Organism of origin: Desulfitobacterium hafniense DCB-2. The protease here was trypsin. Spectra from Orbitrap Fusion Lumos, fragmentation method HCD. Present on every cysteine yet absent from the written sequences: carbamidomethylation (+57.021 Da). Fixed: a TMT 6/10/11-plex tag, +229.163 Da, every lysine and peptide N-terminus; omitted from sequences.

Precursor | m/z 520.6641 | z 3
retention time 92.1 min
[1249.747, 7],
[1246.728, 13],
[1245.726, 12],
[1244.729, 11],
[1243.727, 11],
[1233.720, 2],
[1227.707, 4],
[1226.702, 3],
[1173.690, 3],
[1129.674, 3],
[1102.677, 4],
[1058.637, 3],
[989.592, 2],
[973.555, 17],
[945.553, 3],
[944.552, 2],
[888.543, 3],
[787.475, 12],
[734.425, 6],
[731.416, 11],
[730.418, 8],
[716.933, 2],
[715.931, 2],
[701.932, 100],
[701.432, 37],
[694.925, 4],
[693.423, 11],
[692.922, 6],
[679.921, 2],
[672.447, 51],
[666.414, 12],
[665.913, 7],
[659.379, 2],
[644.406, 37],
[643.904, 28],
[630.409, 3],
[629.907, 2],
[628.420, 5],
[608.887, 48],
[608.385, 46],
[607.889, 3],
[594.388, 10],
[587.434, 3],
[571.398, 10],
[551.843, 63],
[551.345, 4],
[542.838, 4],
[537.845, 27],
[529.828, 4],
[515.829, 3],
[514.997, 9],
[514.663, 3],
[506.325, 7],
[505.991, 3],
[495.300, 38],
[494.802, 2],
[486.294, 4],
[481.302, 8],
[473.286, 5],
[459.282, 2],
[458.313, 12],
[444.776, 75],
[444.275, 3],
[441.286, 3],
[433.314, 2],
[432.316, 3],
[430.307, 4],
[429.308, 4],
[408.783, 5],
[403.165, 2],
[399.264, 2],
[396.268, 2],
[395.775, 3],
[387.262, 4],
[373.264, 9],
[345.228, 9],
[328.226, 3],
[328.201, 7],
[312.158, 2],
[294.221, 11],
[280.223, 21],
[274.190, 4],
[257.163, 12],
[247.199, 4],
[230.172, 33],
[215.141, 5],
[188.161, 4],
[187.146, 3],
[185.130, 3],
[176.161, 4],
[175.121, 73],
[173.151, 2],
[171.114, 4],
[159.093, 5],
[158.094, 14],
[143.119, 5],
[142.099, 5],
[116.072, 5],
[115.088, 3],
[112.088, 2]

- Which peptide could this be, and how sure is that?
  KWDTLLAVR
Match confidence: almost certain, 99%

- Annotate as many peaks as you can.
  175.121 = y(1) | 274.190 = y(2) | 345.228 = y(3) | 458.313 = y(4) | 571.398 = y(5) | 672.447 = y(6) | 787.475 = y(7) | 973.555 = y(8) | 587.434 = b(1) | 294.221 = b(1)++ | 387.262 = b(2)++ | 888.543 = b(3) | 444.776 = b(3)++ | 989.592 = b(4) | 495.300 = b(4)++ | 1102.677 = b(5) | 551.843 = b(5)++ | 608.385 = b(6)++ | 643.904 = b(7)++ | 158.094 = y(1)-NH3 | 257.163 = y(2)-NH3 | 328.201 = y(3)-NH3 | 441.286 = y(4)-NH3 | 486.294 = b(4)-H2O++ | 542.838 = b(5)-H2O++ | 514.663 = prec-H2O+++ | 143.119 = AV-CO internal | 171.114 = AV internal | 185.130 = LA internal | 187.146 = TL-CO internal | 215.141 = TL internal | 328.226 = TLL internal | 399.264 = TLLA internal | 403.165 = WDT internal | 112.088 = imm(R-NH3) | 159.093 = imm(W) | 230.172 = whole tag | 608.887 = b(6)++ 13C | 644.406 = b(7)++ 13C

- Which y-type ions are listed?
  y1, y2, y3, y4, y5, y6, y7 and y8.